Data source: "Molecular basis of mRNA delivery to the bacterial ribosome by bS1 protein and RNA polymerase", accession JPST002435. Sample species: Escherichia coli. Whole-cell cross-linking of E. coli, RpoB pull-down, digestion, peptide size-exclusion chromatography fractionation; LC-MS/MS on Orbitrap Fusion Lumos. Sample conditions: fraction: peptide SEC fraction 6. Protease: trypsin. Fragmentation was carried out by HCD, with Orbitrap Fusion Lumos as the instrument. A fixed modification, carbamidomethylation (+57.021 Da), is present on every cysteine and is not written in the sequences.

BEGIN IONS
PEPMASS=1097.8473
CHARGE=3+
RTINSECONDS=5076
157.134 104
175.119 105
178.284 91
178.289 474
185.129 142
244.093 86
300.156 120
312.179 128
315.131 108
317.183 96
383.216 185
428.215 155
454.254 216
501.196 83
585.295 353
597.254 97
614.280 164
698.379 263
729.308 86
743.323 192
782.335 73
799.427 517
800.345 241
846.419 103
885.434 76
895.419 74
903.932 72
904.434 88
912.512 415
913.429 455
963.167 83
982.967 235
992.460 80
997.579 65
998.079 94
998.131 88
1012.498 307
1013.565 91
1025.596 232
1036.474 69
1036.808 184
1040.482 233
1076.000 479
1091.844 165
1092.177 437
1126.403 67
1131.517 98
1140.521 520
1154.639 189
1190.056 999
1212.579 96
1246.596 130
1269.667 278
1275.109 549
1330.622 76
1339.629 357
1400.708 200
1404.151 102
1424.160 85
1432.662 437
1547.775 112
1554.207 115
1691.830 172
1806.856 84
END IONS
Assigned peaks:
157.134: a2
175.119: y1
185.129: b2
244.093: internal DQ
300.156: b3
312.179: y2
315.131: internal ADQ
383.216: y3
428.215: b4
454.254: y4
585.295: y5
597.254: b6-NH3
614.280: b6
698.379: y6
743.323: b7
782.335: b8-H2O
799.427: y7
800.345: b8
846.419: y15 2+
885.434: a9
895.419: b9-H2O
903.932: y16 2+
904.434: y16 2+ isotope
912.512: y8
913.429: b9
982.967: y18 2+
998.131: y28 3+
1012.498: b10
1025.596: y9
1036.474: y29 3+
1036.808: y29 3+ isotope
1040.482: y19 2+
1076.000: y20 2+
1091.844: parent-H2O 3+
1092.177: parent-NH3 3+
1131.517: y21-H2O 2+
1140.521: y21 2+
1154.639: y10
1190.056: y22 2+
1212.579: b12
1246.596: y23 2+
1269.667: y11
1275.109: y24 2+
1330.622: y25-H2O 2+
1339.629: y25 2+
1400.708: y12
1404.151: y26 2+
1424.160: y27-NH3 2+
1432.662: y27 2+
1547.775: y13
1554.207: y29 2+
1691.830: y15
1806.856: y16
Matches:
1. IADQGEEGIVEADSADGSFMDELLTLMAAHR: 99%
Chemical formula: C138H219N37O52S2; Calculated monoisotopic mass: 3290.5071 Da; Mass error: +3.9 ppm; Explained intensity: 90%; Source protein: Catalase HPII (katE, P21179); Residues: 710-740; Taxon: Escherichia coli